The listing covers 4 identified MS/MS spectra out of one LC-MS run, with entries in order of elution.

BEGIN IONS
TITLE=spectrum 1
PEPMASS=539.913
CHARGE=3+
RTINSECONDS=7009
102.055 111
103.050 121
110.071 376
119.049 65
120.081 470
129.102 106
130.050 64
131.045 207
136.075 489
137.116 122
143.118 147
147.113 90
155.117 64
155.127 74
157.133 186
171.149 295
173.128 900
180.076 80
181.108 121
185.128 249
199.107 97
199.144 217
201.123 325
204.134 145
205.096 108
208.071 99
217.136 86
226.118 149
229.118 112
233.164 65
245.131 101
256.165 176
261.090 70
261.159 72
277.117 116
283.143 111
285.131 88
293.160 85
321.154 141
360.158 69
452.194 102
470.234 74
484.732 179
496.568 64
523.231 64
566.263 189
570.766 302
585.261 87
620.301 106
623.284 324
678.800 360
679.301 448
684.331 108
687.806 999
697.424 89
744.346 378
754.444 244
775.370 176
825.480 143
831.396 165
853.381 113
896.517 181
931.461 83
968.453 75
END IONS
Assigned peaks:
687.806,y11^2+
136.075,Imm-Y
120.081,Imm-F
679.301,y11-H2O^2+ isotope
744.346,y12^2+
110.071,Imm-H
678.800,y11-H2O^2+
623.284,y10^2+
131.045,b1
566.263,y9^2+
484.732,y8^2+
831.396,y7
226.118,b2-H2O
204.134,y2
103.050,a1
102.055,Imm-E
684.331,y6
129.102,y1-H2O
147.113,y1
585.261,y5
968.453,y8
470.234,y4
496.568,y12^3+
Best match: (+43.01)-SLENYHFVDEHGK
Match confidence: confident
PTMs: carbamylation on the N-terminus
Theoretical neutral mass: 1616.7219 Da
Share of listed intensity explained: 48%
From protein: Clathrin interactor 1 (CLINT1, Q14677)

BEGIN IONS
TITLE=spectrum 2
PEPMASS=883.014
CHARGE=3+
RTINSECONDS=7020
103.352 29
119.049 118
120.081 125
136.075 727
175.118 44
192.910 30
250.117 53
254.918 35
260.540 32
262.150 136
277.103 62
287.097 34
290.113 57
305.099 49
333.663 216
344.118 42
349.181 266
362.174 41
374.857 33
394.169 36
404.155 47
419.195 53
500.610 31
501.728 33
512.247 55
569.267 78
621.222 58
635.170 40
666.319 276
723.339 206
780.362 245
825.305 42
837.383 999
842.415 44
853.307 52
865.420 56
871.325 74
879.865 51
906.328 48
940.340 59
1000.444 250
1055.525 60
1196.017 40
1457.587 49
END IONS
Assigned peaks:
837.383,y9
136.075,Imm-Y
666.319,y6
349.181,y3
1000.444,y10
780.362,y8
333.663,y6^2+
723.339,y7
262.150,y2
120.081,Imm-F
569.267,y5
871.325,b10
290.113,b3-H2O
512.247,y4
419.195,y9^2+
853.307,b10-H2O
879.865,y19-H2O^2+
404.155,b5-H2O
175.118,y1
344.118,DGGN internal
362.174,y7^2+
287.097,GGGD internal
Best match: GSYGGGDGGYN(+0.98)GFGGDGGNYGGGPGYSSR
Match confidence: fairly confident
PTMs: deamidation on N11
Theoretical neutral mass: 2646.0280 Da
Share of listed intensity explained: 80%
From protein: Heterogeneous nuclear ribonucleoprotein A3 (HNRNPA3, P51991)

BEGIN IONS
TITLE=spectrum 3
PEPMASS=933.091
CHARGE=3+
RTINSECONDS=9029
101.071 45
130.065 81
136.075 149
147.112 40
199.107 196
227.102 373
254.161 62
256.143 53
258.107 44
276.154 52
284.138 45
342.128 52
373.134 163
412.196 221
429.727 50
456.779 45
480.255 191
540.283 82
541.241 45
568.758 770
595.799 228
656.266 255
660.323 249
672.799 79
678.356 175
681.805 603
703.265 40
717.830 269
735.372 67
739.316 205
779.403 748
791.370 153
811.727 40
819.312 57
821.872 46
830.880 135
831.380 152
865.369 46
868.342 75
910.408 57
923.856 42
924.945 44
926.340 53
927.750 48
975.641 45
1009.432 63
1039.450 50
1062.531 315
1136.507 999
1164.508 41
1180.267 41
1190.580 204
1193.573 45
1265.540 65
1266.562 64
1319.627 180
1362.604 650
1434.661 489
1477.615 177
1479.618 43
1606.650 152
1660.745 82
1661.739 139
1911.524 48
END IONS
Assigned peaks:
1136.507,y9
568.758,y9^2+
779.403,b7
1362.604,y11
681.805,y11^2+
1434.661,b12
227.102,PE internal
1062.531,b9
717.830,b12^2+
656.266,PWQED internal
660.323,b11^2+
595.799,b10^2+
412.196,PWQ internal
739.316,y12^2+
1190.580,b10
199.107,PT internal
480.255,b4
1319.627,b11
1477.615,y12
678.356,b6
373.134,QED internal
1606.650,y13
831.380,b14^2+ isotope
136.075,Imm-Y
1661.739,b14 isotope
830.880,b14^2+
1660.745,b14
672.799,y11-H2O^2+
1265.540,y10
1009.432,y16^2+
254.161,b2
910.408,y7
256.143,PW-CO internal
276.154,y2
342.128,EDP internal
429.727,b8-H2O^2+
1039.450,y8
821.872,b14-H2O^2+
284.138,PW internal
101.071,Imm-Q
541.241,PWQE internal
258.107,QE internal
147.112,y1
Best match: RPPEPTTPWQEDPEPEDENLYEK with an M+1 precursor
Match confidence: fairly confident
PTMs: none
Theoretical neutral mass: 2795.2562 Da
Share of listed intensity explained: 89%
From protein: NADH dehydrogenase [ubiquinone] 1 beta subcomplex subunit 11, mitochondrial (NDUFB11, Q9NX14)

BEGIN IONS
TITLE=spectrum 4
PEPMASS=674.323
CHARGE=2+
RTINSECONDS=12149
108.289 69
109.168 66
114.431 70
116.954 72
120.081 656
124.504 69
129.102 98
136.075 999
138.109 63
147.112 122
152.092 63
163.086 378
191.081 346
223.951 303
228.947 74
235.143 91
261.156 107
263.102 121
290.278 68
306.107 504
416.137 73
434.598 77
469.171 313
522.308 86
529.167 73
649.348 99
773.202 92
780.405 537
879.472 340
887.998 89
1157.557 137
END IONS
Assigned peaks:
136.075,Imm-Y
120.081,Imm-F
780.405,y6
306.107,b2
163.086,a1
191.081,b1
879.472,y7
469.171,b3
1157.557,y9
147.112,y1
261.156,y2
129.102,y1-H2O
Best match: (+43.01)-FDYVMQFLNK
Match confidence: confident
PTMs: carbamylation on the N-terminus
Theoretical neutral mass: 1346.6329 Da
Share of listed intensity explained: 73%
From protein: Glutaminase kidney isoform, mitochondrial (GLS, O94925)

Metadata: Derived from Homo sapiens. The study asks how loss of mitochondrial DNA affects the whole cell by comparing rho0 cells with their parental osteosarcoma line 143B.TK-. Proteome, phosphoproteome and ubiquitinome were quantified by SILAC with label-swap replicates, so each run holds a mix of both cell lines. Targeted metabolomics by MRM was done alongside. Conditions of this sample: material: cells; strain: 143B.TK- and its rho0 derivative (mixed); method: SILAC labelling, Q Exactive; silac mix: rho0 cells versus parental 143B.TK- cells; fraction: pH 6. Proteolysis was carried out with trypsin. How were the ions fragmented? By HCD.